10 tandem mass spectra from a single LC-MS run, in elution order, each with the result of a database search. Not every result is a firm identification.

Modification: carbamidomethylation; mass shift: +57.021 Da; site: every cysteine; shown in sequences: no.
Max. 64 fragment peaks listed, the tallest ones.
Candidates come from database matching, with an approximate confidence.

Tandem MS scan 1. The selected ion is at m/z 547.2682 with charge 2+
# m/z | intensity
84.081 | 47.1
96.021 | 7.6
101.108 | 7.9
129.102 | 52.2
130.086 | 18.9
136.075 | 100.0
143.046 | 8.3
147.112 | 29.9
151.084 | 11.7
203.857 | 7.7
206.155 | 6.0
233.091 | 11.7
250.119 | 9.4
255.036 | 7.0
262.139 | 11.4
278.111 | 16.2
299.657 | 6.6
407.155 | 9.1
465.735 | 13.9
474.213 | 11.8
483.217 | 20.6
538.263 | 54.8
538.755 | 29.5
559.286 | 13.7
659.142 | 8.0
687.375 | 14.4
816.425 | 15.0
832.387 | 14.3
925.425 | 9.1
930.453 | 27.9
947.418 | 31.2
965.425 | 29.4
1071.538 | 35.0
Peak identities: nothing assigned
Best match: unassigned

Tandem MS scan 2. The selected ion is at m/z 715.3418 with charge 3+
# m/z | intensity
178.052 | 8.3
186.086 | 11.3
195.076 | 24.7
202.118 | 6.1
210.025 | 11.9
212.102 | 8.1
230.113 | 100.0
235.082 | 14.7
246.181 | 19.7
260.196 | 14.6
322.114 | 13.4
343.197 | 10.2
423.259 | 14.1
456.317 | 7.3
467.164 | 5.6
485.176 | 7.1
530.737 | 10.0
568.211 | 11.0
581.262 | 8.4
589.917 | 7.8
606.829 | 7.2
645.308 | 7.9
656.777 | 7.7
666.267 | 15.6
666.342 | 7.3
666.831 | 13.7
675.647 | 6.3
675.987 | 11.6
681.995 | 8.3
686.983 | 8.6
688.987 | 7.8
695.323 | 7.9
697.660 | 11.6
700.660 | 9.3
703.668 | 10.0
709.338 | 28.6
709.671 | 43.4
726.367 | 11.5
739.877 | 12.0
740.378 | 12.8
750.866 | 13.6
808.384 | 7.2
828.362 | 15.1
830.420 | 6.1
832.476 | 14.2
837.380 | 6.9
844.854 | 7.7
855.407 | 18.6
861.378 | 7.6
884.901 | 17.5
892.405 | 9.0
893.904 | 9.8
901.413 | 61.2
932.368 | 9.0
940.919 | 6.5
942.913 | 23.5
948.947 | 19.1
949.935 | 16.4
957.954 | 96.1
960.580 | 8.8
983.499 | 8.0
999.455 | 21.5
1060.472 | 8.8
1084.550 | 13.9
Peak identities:
260.196  y(2) +LK
423.259  y(3) +Y
726.367  y(6) +SSE
855.407  y(7) +E
983.499  y(8) +K
1084.550  y(9) +T
606.829  y(10) 2+ +K
739.877  y(12) 2+ +HE
808.384  y(13) 2+ +D[+21.9819]
901.413  y(15) 2+ +GE
957.954  y(16) 2+ +L
230.113  b(2) +TQ
343.197  b(3) +L
666.267  b(6) +GED[+21.9819]
932.368  b(8) +HE
1060.472  b(9) +K
530.737  b(9) 2+
581.262  b(10) 2+ +T
645.308  b(11) 2+ +K
861.378  b(15) 2+
942.913  b(16) 2+ +Y
999.455  b(17) 2+ +L
892.405  y(15)-H2O 2+
948.947  y(16)-H2O 2+
212.102  b(2)-H2O
202.118  a(2)
709.338  p-H2O 3+
709.671  p-NH3 3+
740.378  y(12) 2+ isotope
Best match: TQLGEDHEKTKESSEYLK and a sodium ion in place of a proton (+21.982 Da), position not fixed by the fragments
Est. probability: 0.90

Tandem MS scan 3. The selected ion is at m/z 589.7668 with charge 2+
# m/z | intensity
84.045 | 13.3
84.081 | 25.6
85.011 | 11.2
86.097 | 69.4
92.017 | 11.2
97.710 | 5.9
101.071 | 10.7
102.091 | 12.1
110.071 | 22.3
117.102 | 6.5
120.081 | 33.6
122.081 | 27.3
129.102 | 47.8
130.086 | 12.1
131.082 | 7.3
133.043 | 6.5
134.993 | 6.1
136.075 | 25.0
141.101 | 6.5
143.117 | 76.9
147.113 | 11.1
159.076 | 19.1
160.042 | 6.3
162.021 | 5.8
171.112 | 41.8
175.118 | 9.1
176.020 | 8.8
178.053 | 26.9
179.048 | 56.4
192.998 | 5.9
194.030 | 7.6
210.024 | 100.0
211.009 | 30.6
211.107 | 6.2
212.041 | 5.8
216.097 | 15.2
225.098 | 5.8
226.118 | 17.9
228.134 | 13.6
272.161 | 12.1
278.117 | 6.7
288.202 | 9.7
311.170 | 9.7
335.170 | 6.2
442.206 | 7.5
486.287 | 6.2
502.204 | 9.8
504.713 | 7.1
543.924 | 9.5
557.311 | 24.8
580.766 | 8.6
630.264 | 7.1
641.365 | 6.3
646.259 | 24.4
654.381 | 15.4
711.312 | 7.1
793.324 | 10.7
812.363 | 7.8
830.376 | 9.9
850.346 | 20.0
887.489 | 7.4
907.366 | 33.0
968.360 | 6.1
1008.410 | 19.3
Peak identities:
179.048  y(1) +C
278.117  y(2) +V
502.204  y(4) +HS
646.259  y(6) +GS
793.324  y(7) +F
850.346  y(8) +G
907.366  y(9) +G
1008.410  y(10) +T
504.713  y(10) 2+
171.112  b(2) +GL
272.161  b(3) +T
311.170  b(4)-H2O
442.206  b(10)-H2O 2+
143.117  a(2)
580.766  p-H2O 2+
131.082  internal TG-CO
159.076  internal TG
216.097  internal TGG
225.098  internal SH
86.097  imm. L/I
110.071  imm. H
120.081  imm. F
133.043  imm. C(cam)
Best match: GLTGGFGSHSVC
Est. probability: 0.99
Elemental formula: C49H75N15O17S
Calculated monoisotopic mass: 1177.5186 Da
Specificity: one end was not made by the enzyme

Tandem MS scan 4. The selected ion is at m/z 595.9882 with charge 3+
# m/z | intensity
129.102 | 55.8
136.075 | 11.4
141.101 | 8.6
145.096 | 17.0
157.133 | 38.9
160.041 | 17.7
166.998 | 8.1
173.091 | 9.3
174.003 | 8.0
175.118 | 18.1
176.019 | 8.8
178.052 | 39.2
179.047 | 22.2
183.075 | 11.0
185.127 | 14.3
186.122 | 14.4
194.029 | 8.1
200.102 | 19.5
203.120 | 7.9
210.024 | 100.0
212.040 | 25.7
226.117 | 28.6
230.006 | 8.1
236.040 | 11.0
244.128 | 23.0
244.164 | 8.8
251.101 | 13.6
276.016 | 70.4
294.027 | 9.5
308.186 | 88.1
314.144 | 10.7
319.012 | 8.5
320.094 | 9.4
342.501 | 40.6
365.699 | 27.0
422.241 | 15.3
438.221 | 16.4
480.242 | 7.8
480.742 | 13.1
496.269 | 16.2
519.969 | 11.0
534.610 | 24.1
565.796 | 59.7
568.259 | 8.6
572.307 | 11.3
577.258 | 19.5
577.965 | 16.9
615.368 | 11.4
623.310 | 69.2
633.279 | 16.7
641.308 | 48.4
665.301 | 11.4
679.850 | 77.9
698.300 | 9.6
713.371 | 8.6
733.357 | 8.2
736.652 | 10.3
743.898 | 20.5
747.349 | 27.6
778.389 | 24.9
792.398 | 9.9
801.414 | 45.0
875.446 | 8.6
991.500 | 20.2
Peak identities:
175.118  y(1) +R
615.368  y(5)
308.186  y(5) 2+
365.699  y(6) 2+ +N[+0.9840]
422.241  y(7) 2+ +I
565.796  y(10) 2+ +GTE
623.310  y(11) 2+ +D
679.850  y(12) 2+ +L
743.898  y(13) 2+ +K
496.269  y(13) 3+
801.414  y(14) 2+ +D
534.610  y(14) 3+
572.307  y(15) 3+ +L
185.127  b(2) +AL
157.133  a(2)
Best match: ALDKLDGTEIN[+0.9840]GRNIR
Est. probability: 0.99
Elemental formula: C74H128N24O27
Calculated monoisotopic mass: 1784.9381 Da

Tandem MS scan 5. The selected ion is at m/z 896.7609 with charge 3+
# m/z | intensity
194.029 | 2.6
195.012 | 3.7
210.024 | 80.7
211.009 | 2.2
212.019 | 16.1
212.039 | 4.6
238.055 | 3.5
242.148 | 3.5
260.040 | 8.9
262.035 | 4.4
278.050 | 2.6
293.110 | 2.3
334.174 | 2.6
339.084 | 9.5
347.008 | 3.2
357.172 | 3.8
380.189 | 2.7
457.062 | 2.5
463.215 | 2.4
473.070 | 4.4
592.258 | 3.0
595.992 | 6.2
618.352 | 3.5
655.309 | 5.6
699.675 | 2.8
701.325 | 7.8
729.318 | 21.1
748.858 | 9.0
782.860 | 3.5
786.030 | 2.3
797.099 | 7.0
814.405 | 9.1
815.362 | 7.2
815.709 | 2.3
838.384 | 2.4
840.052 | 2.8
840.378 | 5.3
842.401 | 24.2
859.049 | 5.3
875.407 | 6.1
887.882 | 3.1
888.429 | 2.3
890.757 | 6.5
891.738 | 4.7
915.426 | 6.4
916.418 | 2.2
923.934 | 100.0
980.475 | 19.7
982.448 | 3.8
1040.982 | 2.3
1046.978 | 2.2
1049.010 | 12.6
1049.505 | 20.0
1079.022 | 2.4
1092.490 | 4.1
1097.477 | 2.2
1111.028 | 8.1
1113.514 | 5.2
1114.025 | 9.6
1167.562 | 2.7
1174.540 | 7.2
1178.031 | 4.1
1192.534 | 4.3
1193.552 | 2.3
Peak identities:
618.352  y(5)
782.860  y(12) 2+
875.407  y(14) 2+ +GQ
923.934  y(15) 2+ +P
980.475  y(16) 2+ +I
1049.010  y(17) 2+ +H
1113.514  y(18) 2+ +E
1178.031  y(19) 2+ +E
840.052  y(20) 3+ +Y
334.174  b(3) +LGY
463.215  b(4) +E
592.258  b(5) +E
729.318  b(6) +H
842.401  b(7) +I
748.858  b(13) 2+
1092.490  b(18) 2+
1174.540  y(9)-H2O
838.384  y(13)-NH3 2+
915.426  y(15)-NH3 2+
701.325  a(6)
814.405  a(7)
890.757  p-H2O 3+
242.148  internal LQ
293.110  internal YE
380.189  internal EHI
655.309  internal PGQTRD
1049.505  y(17) 2+ isotope
1114.025  y(18) 2+ isotope
Best match: LGYEEHIPGQTRDW[+15.9949]NEELQTTR
Est. probability: 0.35
Lower-ranked matches: anything else, probability 0.65

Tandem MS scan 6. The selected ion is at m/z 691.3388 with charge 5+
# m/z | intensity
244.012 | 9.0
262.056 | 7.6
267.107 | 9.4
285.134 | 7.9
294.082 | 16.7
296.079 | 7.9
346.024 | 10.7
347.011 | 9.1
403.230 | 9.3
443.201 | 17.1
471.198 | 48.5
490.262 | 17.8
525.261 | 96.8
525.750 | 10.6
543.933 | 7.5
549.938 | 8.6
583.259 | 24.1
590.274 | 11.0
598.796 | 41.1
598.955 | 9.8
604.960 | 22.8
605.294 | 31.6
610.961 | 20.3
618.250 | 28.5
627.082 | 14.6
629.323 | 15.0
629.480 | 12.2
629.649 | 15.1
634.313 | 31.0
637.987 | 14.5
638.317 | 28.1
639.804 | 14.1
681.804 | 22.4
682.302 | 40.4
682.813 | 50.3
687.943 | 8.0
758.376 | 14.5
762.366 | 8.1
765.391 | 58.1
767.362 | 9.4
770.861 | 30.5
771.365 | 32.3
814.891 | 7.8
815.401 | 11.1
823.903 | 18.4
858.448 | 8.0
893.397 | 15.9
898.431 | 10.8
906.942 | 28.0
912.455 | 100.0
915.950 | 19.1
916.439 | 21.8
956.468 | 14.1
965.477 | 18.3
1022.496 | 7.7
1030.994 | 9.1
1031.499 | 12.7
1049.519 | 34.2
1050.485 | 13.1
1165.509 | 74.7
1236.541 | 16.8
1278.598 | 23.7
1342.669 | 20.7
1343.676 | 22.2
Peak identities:
1050.485  y(9)
525.750  y(9) 2+
1165.509  y(10) +N[+0.9840]
583.259  y(10) 2+
1278.598  y(11) +L
639.804  y(11) 2+
267.107  b(2) +EH
767.362  b(16) 2+
823.903  b(17) 2+ +L
915.950  b(19) 2+ +PS
610.961  b(19) 3+
965.477  b(20) 2+ +V
1030.994  b(21) 2+ +M
814.891  b(17)-H2O 2+
815.401  b(17)-NH3 2+
906.942  b(19)-H2O 2+
956.468  b(20)-H2O 2+
1022.496  b(21)-NH3 2+
1031.499  b(21) 2+ isotope
Best match: EHGSQAGGKGRPNAADLPSVMLLN[+0.9840]GDCSENLKK as its M+1 isotope
Est. probability: 0.65
Lower-ranked matches: anything else, probability 0.35

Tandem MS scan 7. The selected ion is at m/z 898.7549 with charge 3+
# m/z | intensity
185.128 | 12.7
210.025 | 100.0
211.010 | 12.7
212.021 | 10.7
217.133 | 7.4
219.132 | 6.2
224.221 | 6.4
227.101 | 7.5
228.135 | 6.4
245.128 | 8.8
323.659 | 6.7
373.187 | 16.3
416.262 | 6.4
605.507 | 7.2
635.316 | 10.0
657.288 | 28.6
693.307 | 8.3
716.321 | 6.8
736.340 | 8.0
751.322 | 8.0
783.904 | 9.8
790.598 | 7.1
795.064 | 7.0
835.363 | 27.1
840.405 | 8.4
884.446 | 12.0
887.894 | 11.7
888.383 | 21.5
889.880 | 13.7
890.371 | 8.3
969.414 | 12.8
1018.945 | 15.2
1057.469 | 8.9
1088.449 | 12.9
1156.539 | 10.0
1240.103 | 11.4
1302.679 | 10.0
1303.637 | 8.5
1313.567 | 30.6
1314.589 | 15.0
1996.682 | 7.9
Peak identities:
751.322  y(6)
888.383  y(7) +H
1088.449  y(9) +AE
1313.567  y(11) +PQ
657.288  y(11) 2+
887.894  y(15) 2+
969.414  y(16) 2+ +Y
1018.945  y(17) 2+ +V
185.128  b(2) +IA
835.363  y(14)-H2O 2+
373.187  internal PFQ
635.316  internal PFQVY
Best match: IATPFQVYSW[+15.9949]TAPQAEHAMDCVR
Est. probability: 0.35
Lower-ranked matches: anything else, probability 0.65

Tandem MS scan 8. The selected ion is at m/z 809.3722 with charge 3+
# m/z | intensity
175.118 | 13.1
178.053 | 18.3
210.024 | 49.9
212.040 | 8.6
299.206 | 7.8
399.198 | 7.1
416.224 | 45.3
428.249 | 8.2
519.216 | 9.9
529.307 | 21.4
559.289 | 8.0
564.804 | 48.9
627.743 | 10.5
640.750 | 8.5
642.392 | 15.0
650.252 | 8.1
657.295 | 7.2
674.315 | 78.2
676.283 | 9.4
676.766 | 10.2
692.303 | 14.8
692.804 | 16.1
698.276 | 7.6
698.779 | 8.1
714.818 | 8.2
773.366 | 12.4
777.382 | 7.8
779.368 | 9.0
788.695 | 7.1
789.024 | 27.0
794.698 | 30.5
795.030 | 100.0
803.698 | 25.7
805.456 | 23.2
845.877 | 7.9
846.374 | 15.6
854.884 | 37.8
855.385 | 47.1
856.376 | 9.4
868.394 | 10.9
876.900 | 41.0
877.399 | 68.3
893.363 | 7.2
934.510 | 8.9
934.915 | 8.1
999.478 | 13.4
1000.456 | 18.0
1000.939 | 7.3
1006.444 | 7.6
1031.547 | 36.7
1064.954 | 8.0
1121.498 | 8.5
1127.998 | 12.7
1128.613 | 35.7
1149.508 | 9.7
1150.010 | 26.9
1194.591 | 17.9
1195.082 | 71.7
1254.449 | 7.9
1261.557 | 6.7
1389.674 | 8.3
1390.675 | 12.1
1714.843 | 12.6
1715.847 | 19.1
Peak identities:
175.118  y(1) +R
416.224  y(4) +PGS
529.307  y(5) +L
642.392  y(6) +I
805.456  y(7) +Y
1031.547  y(9) +PE
1128.613  y(10) +P
564.804  y(10) 2+
1389.674  y(12) +CT
876.900  y(15) 2+ +PID[+37.9469]
1149.508  y(20) 2+
299.206  b(3) +KGL
428.249  b(4) +E
559.289  b(5) +M
674.315  b(6) +D
519.216  b(9) 2+ +PID[+37.9469]
698.276  b(12) 2+ +CTP
399.198  y(4)-NH3
868.394  y(15)-NH3 2+
657.295  b(6)-NH3
640.750  b(11)-H2O 2+
803.698  p-NH3 3+
698.779  b(12) 2+ isotope
877.399  y(15) 2+ isotope
1390.675  y(12) isotope
Best match: KGLEMDPIDCTPPEYILPGSR with a calcium ion in place of two protons (+37.947 Da) (unlocalised)
Est. probability: 0.90

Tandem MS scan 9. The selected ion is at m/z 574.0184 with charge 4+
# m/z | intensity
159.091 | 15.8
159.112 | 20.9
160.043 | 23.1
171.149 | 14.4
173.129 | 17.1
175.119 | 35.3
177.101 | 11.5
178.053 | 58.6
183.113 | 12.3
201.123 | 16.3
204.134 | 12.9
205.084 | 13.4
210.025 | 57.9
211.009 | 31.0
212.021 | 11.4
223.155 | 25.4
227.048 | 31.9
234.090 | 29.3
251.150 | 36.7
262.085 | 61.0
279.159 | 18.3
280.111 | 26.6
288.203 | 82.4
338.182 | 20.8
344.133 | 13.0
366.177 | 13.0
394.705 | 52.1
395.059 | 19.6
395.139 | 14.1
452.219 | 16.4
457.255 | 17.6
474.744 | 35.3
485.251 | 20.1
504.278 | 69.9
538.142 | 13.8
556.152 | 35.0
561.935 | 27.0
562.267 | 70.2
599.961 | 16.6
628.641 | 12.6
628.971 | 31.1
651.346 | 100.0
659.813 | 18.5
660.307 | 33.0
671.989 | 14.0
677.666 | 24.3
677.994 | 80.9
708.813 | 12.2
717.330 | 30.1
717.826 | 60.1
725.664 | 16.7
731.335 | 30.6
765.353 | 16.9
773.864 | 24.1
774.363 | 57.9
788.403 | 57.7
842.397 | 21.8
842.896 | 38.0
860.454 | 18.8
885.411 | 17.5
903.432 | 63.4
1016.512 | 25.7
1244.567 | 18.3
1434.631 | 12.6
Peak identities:
175.119  y(1) +R
288.203  y(2) +L
504.278  y(4) +SE
651.346  y(5) +F
788.403  y(6) +H
394.705  y(6) 2+
903.432  y(7) +D
452.219  y(7) 2+
1016.512  y(8) +L
659.813  y(11) 2+ +GNM
717.330  y(12) 2+ +D
773.864  y(13) 2+ +L
842.397  y(14) 2+ +H
561.935  y(14) 3+
628.641  y(16) 3+ +SL
677.666  y(17) 3+ +F
262.085  b(2) +TC
1244.567  y(10)-NH3
708.813  y(12)-NH3 2+
765.353  y(13)-NH3 2+
234.090  a(2)
173.129  internal SL-CO
183.113  internal SL-H2O
201.123  internal SL
223.155  internal LH-CO
251.150  internal LH
338.182  internal SLH
366.177  internal HLD
395.139  internal CFS
485.251  internal FSLH
562.267  y(14) 3+ isotope
628.971  y(16) 3+ isotope
717.826  y(12) 2+ isotope
774.363  y(13) 2+ isotope
842.896  y(14) 2+ isotope
Best match: TCFSLHLDGNMLDHFSELR as its M+1 isotope
Est. probability: 0.55
Lower-ranked matches: TCFSLHLDGN[+0.9840]MLDHFSELR, probability 0.30; anything else, probability 0.15
Protein: Clustered mitochondria protein homolog (Cluh, Q5SW19)
Organism: Mus musculus

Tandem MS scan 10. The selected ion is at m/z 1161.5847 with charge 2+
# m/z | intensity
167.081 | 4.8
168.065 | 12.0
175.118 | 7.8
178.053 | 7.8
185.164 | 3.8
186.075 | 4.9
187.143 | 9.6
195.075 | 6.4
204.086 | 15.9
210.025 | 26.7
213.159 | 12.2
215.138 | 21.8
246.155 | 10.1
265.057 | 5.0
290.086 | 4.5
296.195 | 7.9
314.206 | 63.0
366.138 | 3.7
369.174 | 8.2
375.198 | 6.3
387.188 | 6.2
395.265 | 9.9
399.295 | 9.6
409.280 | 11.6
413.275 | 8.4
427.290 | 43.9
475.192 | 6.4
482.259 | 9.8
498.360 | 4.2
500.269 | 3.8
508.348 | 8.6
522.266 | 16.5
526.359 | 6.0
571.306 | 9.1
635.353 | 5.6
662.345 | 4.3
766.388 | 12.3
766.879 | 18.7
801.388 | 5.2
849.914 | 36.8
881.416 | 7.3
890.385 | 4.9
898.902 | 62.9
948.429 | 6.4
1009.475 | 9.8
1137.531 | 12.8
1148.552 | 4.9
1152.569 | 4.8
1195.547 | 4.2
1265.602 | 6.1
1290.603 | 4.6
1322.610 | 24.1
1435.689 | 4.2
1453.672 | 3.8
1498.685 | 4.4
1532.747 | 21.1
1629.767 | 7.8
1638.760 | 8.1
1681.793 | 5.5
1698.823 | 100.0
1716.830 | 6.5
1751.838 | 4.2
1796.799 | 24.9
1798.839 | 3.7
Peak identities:
175.118  y(1) +R
246.155  y(2) +A
375.198  y(3) +E
522.266  y(4) +F
635.353  y(5) +I
766.388  y(6) +M
881.416  y(7) +D
1009.475  y(8) +Q
1137.531  y(9) +Q
1322.610  y(11) +GQ
1435.689  y(12) +L
1532.747  y(13) +P
766.879  y(13) 2+
1796.799  y(15) +PS[+79.9663]
898.902  y(15) 2+
948.429  y(16) 2+ +V
215.138  b(2) +TI
314.206  b(3) +V
427.290  b(4) +L
526.359  b(5) +V
801.388  y(14)-H3PO4 2+
1698.823  y(15)-H3PO4
849.914  y(15)-H3PO4 2+
890.385  y(15)-NH3 2+
296.195  b(3)-H2O
409.280  b(4)-H2O
508.348  b(5)-H2O
187.143  a(2)
399.295  a(4)
498.360  a(5)
1152.569  p-H2O 2+
185.164  internal IV-CO
213.159  internal IV
265.057  internal PS[+79.9663]
475.192  internal PS[+79.9663]PL
Best match: TIVLVPS[+79.9663]PLGQQQDMIFEAR
Est. probability: 0.99
Elemental formula: C100H165N26O33PS
Calculated monoisotopic mass: 2321.1491 Da
Protein: Sperm-associated antigen 5 (SPAG5, Q96R06)
Organism: Homo sapiens

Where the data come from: The study covers Homo sapiens and Mus musculus. The protease used was trypsin. Data acquired on Q Exactive.